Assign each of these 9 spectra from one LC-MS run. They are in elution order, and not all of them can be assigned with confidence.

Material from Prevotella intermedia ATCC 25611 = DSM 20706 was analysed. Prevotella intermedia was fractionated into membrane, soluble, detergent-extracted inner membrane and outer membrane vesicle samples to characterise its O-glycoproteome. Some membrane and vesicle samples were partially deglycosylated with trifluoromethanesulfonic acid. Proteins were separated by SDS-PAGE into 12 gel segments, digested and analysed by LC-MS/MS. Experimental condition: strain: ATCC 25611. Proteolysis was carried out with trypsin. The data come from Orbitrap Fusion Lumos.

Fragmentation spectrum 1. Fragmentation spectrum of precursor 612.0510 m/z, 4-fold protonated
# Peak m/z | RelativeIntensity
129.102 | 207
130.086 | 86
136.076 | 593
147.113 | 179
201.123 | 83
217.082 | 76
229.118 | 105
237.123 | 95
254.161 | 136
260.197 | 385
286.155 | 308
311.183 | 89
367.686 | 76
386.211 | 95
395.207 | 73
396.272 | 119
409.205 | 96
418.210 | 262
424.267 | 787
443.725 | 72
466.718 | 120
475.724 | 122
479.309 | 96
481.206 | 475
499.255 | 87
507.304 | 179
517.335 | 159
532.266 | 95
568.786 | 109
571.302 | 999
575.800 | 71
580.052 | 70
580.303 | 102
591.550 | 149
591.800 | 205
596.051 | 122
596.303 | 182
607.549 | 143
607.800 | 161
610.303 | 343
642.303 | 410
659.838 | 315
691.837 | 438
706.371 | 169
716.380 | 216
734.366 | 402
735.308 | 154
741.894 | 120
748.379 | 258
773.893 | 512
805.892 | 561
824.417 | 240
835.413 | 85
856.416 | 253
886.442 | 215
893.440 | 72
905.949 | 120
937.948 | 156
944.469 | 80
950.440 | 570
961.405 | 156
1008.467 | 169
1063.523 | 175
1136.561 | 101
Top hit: RPGLM(+15.99)YTDLVMKDM(+31.99)NDKEIK (60%); alternatively RPGLM(+15.99)YTDLVM(+31.99)KDMNDKEIK (25%)
Interpreted peaks (top candidate): {"147.113": "y1", "260.197": "y2", "517.335": "y4", "642.303": "y10++", "691.837": "y11++", "748.379": "y12++", "499.255": "y12+++", "805.892": "y13++", "856.416": "y14++", "937.948": "y15++", "254.161": "b2", "311.183": "b3", "424.267": "b4", "571.302": "b5", "286.155": "b5++", "734.366": "b6", "367.686": "b6++", "835.413": "b7", "418.210": "b7++", "950.440": "b8", "475.724": "b8++", "1063.523": "b9", "532.266": "b9++", "129.102": "y1-H2O", "130.086": "y1-NH3", "507.304": "b5-CH4SO", "409.205": "b7-H2O++", "886.442": "b8-CH4SO", "466.718": "b8-H2O++", "396.272": "a4", "706.371": "a6", "596.051": "precursor-CH4SO++++", "607.549": "precursor-H2O++++", "607.800": "precursor-NH3++++", "201.123": "internal DL-CO", "217.082": "internal TD", "229.118": "internal DL", "136.076": "immonium Y", "596.303": "precursor-CH4SO++++ 13C"}

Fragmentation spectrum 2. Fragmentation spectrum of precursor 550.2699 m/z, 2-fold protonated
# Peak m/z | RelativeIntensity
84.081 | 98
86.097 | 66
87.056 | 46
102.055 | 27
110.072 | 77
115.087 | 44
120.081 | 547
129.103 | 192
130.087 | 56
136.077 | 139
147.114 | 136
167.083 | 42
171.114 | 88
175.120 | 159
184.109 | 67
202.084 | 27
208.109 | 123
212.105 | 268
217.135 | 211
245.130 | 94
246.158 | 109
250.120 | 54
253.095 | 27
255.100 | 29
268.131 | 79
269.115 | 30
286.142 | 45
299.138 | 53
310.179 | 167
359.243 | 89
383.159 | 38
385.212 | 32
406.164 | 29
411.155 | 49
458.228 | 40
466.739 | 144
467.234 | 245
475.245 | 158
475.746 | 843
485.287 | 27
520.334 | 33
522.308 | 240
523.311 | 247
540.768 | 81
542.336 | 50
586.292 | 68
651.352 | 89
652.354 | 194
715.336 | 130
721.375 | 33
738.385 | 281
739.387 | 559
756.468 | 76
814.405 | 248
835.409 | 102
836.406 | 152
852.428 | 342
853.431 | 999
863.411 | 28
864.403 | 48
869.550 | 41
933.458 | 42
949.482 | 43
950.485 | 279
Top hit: (+42.01)-DKVEFEYK (55%); alternatively DK(+42.01)VEFEYK (15%)
Interpreted peaks (top candidate): {"147.114": "y1", "310.179": "y2", "586.292": "y4", "715.336": "y5", "814.405": "y6", "286.142": "b2", "385.212": "b3", "129.103": "y1-H2O", "130.087": "y1-NH3", "268.131": "b2-H2O", "269.115": "b2-NH3", "84.081": "immonium K-NH3", "102.055": "immonium E", "120.081": "immonium F", "136.077": "immonium Y"}

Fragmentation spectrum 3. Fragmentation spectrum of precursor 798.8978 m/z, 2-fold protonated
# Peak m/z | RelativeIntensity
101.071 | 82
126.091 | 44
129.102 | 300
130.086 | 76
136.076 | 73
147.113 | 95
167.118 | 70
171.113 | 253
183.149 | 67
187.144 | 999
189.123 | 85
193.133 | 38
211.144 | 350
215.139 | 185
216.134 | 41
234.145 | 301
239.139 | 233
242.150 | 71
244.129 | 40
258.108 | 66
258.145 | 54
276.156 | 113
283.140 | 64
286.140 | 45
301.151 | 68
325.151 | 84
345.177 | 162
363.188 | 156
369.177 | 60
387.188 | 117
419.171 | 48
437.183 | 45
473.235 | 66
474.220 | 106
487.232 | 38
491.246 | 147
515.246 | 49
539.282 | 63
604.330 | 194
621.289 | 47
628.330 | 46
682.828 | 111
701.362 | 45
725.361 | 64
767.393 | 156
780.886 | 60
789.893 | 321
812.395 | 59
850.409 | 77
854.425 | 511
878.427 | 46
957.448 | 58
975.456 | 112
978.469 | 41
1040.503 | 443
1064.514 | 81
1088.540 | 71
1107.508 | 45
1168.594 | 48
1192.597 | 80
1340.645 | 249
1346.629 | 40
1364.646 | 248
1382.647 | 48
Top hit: (+42.01)-TIGDKWSYLQESK (65%); alternatively TIGDK(+42.01)WSYLQESK (25%)
Interpreted peaks (top candidate): {"147.113": "y1", "234.145": "y2", "363.188": "y3", "491.246": "y4", "604.330": "y5", "767.393": "y6", "854.425": "y7", "1040.503": "y8", "1168.594": "y9", "1340.645": "y11", "129.102": "y1-H2O", "130.086": "y1-NH3", "216.134": "y2-H2O", "345.177": "y3-H2O", "473.235": "y4-H2O", "474.220": "y4-NH3", "239.139": "b2-H2O", "539.282": "b5-H2O", "725.361": "b6-H2O", "812.395": "b7-H2O", "975.456": "b8-H2O", "1088.540": "b9-H2O", "1346.629": "b11-NH3", "789.893": "precursor-H2O++", "171.113": "internal IG", "242.150": "internal LQ", "244.129": "internal DK", "258.108": "internal QE", "286.140": "internal IGD", "301.151": "internal GDK", "419.171": "internal WSY-H2O", "437.183": "internal WSY", "487.232": "internal GDKW", "101.071": "immonium Q", "136.076": "immonium Y"}

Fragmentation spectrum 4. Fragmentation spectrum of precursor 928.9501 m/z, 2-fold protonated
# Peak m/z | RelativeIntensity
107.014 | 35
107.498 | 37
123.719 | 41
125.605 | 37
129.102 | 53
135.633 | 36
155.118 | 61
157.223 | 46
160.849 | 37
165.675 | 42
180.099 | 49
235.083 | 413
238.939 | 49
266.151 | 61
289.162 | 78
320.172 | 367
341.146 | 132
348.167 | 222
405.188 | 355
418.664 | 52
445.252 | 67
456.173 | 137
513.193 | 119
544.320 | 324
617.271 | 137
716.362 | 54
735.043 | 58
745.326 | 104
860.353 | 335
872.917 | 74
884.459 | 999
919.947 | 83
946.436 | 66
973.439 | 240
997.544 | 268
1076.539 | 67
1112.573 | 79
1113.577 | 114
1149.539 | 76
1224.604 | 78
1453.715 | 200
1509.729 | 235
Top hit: HN(-17.03)IGPDQDIPAGDVGVGGR (75%)
Interpreted peaks: {"289.162": "y3", "445.252": "y5", "544.320": "y6", "884.459": "y10", "997.544": "y11", "1112.573": "y12", "1509.729": "y16", "235.083": "b2", "348.167": "b3", "405.188": "b4", "617.271": "b6", "745.326": "b7", "860.353": "b8", "973.439": "b9", "320.172": "a3", "919.947": "precursor-H2O++", "341.146": "internal PDQ", "456.173": "internal PDQD"}

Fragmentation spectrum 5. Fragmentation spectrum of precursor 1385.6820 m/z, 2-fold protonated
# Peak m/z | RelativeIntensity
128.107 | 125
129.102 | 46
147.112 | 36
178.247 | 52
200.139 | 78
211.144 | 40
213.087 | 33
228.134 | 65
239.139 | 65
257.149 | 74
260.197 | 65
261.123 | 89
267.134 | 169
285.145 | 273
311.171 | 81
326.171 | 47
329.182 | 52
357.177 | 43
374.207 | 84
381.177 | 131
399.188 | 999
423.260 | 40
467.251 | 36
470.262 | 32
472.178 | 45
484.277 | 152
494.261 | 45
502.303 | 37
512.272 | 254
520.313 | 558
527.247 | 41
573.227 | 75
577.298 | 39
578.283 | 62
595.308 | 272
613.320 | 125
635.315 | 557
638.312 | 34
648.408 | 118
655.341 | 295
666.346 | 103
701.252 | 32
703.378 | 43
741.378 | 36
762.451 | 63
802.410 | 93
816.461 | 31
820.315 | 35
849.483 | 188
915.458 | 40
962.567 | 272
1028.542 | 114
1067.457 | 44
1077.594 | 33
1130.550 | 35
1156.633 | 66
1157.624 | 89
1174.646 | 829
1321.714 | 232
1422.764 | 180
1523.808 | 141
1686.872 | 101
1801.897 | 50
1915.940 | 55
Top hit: (+42.01)-LENITAGNNDYTTFPDLSNKPYLK (85%)
Calculated monoisotopic mass: 2769.3497 Da | Precursor error: -0.1 ppm | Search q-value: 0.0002
Interpreted peaks: {"147.112": "y1", "260.197": "y2", "423.260": "y3", "520.313": "y4", "648.408": "y5", "762.451": "y6", "849.483": "y7", "962.567": "y8", "1077.594": "y9", "1174.646": "y10", "1321.714": "y11", "1422.764": "y12", "1523.808": "y13", "1686.872": "y14", "1801.897": "y15", "1915.940": "y16", "285.145": "b2", "399.188": "b3", "512.272": "b4", "613.320": "b5", "741.378": "b7", "129.102": "y1-H2O", "502.303": "y4-H2O", "1156.633": "y10-H2O", "1157.624": "y10-NH3", "703.378": "y12-NH3++", "267.134": "b2-H2O", "381.177": "b3-H2O", "494.261": "b4-H2O", "595.308": "b5-H2O", "666.346": "b6-H2O", "1067.457": "b10-NH3", "128.107": "a1", "257.149": "a2", "484.277": "a4", "200.139": "internal NI-CO", "213.087": "internal PD", "228.134": "internal NI", "261.123": "internal PY", "311.171": "internal NIT-H2O", "326.171": "internal PDL", "329.182": "internal NIT", "357.177": "internal ENI", "374.207": "internal PYL", "527.247": "internal PDLSN", "655.341": "internal PDLSNK"}

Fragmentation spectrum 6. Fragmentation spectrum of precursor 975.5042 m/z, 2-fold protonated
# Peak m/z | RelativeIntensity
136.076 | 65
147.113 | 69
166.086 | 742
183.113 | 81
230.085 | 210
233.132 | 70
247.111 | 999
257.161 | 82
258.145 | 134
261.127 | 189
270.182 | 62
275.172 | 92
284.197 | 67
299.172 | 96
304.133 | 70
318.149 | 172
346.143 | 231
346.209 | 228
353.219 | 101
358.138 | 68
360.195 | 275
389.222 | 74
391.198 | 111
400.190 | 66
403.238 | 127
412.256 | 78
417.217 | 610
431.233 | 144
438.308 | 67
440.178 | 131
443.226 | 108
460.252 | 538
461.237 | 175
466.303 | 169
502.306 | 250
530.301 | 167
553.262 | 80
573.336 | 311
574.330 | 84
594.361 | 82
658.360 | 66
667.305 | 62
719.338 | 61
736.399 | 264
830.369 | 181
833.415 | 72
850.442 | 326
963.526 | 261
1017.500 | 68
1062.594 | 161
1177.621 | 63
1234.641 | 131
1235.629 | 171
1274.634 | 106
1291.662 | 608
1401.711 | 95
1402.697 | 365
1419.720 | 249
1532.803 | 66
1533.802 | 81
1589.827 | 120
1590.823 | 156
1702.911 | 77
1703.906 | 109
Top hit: VM(+15.99)LGIQGGDVLNYINAQK at M+1 (90%)
Calculated monoisotopic mass: 1948.0088 Da
Interpreted peaks: {"147.113": "y1", "275.172": "y2", "346.209": "y3", "460.252": "y4", "573.336": "y5", "736.399": "y6", "850.442": "y7", "963.526": "y8", "1062.594": "y9", "1177.621": "y10", "1234.641": "y11", "1291.662": "y12", "1419.720": "y13", "1532.803": "y14", "1589.827": "y15", "1702.911": "y16", "247.111": "b2", "360.195": "b3", "417.217": "b4", "530.301": "b5", "658.360": "b6", "257.161": "y2-H2O", "258.145": "y2-NH3", "443.226": "y4-NH3", "833.415": "y7-NH3", "1274.634": "y12-NH3", "1401.711": "y13-H2O", "1402.697": "y13-NH3", "183.113": "b2-CH4SO", "353.219": "b4-CH4SO", "466.303": "b5-CH4SO", "594.361": "b6-CH4SO", "389.222": "a4", "502.306": "a5", "233.132": "internal M(+15.99)L-CO", "261.127": "internal M(+15.99)L", "284.197": "internal LGI", "299.172": "internal GIQ", "318.149": "internal M(+15.99)LG", "358.138": "internal QGGD", "391.198": "internal LNY", "412.256": "internal LGIQ", "431.233": "internal M(+15.99)LGI", "136.076": "immonium Y", "1533.802": "y14 13C", "1590.823": "y15 13C", "1703.906": "y16 13C"}

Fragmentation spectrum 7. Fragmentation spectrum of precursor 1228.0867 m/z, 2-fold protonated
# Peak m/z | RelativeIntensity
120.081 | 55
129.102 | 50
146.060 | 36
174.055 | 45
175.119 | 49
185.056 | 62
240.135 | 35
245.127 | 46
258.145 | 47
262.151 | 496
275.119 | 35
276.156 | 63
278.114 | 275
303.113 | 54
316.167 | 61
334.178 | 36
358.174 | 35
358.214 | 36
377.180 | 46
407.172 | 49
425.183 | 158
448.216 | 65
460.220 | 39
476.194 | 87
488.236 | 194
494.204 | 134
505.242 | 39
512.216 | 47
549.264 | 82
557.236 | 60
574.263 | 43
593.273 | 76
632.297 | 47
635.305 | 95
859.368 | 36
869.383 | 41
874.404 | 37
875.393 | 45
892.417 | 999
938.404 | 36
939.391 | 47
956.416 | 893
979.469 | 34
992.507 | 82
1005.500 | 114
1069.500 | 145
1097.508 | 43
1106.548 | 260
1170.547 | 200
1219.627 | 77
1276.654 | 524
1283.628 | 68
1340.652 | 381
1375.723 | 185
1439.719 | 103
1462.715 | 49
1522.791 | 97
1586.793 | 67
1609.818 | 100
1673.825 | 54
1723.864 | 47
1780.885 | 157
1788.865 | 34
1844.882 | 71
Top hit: SW(+3.99)FSVGNSFVGLTIPYM(+15.99)TADSR (85%)
Calculated monoisotopic mass: 2454.1526 Da | Precursor error: +2.6 ppm | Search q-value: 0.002
Interpreted peaks: {"175.119": "y1", "262.151": "y2", "377.180": "y3", "448.216": "y4", "549.264": "y5", "859.368": "y7", "956.416": "y8", "1069.500": "y9", "1170.547": "y10", "1283.628": "y11", "1340.652": "y12", "1439.719": "y13", "1586.793": "y14", "1673.825": "y15", "1844.882": "y17", "278.114": "b2", "425.183": "b3", "512.216": "b4", "869.383": "b8", "245.127": "y2-NH3", "632.297": "y6-CH4SO", "892.417": "y8-CH4SO", "938.404": "y8-H2O", "939.391": "y8-NH3", "1005.500": "y9-CH4SO", "1106.548": "y10-CH4SO", "1219.627": "y11-CH4SO", "1276.654": "y12-CH4SO", "1375.723": "y13-CH4SO", "1522.791": "y14-CH4SO", "1609.818": "y15-CH4SO", "1723.864": "y16-CH4SO", "1780.885": "y17-CH4SO", "407.172": "b3-H2O", "494.204": "b4-H2O", "593.273": "b5-H2O", "1097.508": "b10-H2O", "316.167": "internal FSV-H2O", "334.178": "internal FSV", "358.174": "internal SVGN", "120.081": "immonium F"}

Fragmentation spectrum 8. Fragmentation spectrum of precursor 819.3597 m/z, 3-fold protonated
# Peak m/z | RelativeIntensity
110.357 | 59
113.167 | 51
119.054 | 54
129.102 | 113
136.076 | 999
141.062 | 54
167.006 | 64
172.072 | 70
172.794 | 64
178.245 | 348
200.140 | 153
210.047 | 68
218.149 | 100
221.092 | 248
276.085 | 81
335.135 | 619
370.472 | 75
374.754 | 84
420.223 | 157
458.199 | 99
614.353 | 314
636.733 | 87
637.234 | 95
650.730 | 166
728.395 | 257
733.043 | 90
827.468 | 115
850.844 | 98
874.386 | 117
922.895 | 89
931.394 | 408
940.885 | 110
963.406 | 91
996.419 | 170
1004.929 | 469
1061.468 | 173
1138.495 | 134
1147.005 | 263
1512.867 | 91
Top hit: YGNLFDMYEEITDVNPGELAK with a calcium ion in place of two protons (+37.947 Da) (unlocalised) (40%)
Interpreted peaks: {"218.149": "y2", "614.353": "y6", "728.395": "y7", "827.468": "y8", "931.394": "y16++", "1004.929": "y17++", "1061.468": "y18++", "1147.005": "y20++", "221.092": "b2", "335.135": "b3", "129.102": "y1-H2O", "200.140": "y2-H2O", "922.895": "y16-NH3++", "996.419": "y17-NH3++", "1138.495": "y20-NH3++", "172.072": "internal GN", "136.076": "immonium Y"}

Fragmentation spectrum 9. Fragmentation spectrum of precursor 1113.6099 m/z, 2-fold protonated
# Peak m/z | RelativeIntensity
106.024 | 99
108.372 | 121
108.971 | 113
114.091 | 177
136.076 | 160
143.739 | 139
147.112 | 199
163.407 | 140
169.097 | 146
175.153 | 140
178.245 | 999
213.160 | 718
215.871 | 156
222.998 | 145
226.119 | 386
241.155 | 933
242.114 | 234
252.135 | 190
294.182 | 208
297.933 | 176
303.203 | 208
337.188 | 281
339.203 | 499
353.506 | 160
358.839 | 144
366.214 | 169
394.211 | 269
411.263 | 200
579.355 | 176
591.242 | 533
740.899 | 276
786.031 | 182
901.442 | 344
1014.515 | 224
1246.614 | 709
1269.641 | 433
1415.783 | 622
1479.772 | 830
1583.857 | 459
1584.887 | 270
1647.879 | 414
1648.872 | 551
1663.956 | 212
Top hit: (+42.01)-VVIGPAPAPITEYELM(+15.99)IAGVK (35%)
Interpreted peaks: {"147.112": "y1", "303.203": "y3", "1269.641": "y11", "1647.879": "y15", "241.155": "b2", "411.263": "b4", "579.355": "b6", "1479.772": "b14", "1415.783": "y13-CH4SO", "114.091": "a1", "213.160": "a2", "226.119": "internal GPA", "337.188": "internal PAPA", "339.203": "internal IGPA", "136.076": "immonium Y", "1648.872": "y15 13C"}